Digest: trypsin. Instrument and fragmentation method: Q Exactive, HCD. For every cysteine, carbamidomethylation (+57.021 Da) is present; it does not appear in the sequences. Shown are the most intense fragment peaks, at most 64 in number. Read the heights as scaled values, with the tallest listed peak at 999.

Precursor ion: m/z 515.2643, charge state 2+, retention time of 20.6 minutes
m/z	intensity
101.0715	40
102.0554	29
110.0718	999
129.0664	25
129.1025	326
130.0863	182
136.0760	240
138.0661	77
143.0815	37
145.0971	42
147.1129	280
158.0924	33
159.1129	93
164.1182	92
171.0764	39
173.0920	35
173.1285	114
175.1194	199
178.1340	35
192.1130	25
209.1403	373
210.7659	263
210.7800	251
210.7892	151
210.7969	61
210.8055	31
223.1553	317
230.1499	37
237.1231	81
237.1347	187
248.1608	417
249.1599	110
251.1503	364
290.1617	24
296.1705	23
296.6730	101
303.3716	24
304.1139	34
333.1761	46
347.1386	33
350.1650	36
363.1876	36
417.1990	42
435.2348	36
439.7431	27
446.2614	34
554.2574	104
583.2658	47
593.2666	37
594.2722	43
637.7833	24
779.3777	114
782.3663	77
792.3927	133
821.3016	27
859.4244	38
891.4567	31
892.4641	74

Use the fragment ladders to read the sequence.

The precursor, m/z 515.2643 with charge state 2+, has neutral mass 1028.514 Da.

Stepping through the y ions from the C-terminus, beginning from water plus a proton (19.018):
y1 147.1129: +128.0951 = K
y2 248.1608: +101.0479 = T
y3 363.1876: +115.0268 = D
y? 779.3777: +416.1901 = a gap, left open
y? 892.4641: +113.0864 = L/I
Intact peptide (MH+) less the final y ion: 137.06 = H

b series | from N-terminus | start H+ (1.007):
b2 251.1503: +250.1430 = a gap (could be H + L/I, in either order)
b? 554.2574: +303.1071 = a gap, left open
b? 782.3663: +228.1089 = a gap (could be D + L/I, or E + V, or M + P, in either order)
The gap from the last b ion to the whole peptide (MH+, less water) is 229.14, which corresponds to a gap (could be K + T, in either order)

Across the two ladders, b 554.2574 to the complement of y 363.1876: 113.08 = L/I

Combined: HL{303.1071}LDTK. These steps give only the mass of each gap. Each L may be isoleucine.

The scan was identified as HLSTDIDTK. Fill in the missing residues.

STD accounts for the 303.1071 gap (calc. 303.107).
Calculated mass 1028.514 Da; observed 1028.514 Da.

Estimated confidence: 99%
Peak identities: y1 147.1129, y2 248.1608, y3 363.1876, y7 779.3777, y8 892.4641, b2 251.1503, b5 554.2574, b7 782.3663, y1-H2O 129.1025, y1-NH3 130.0863, y2-H2O 230.1499, a2 223.1553, internal STD 304.1139, internal LSTD 417.1990, Imm-H 110.0718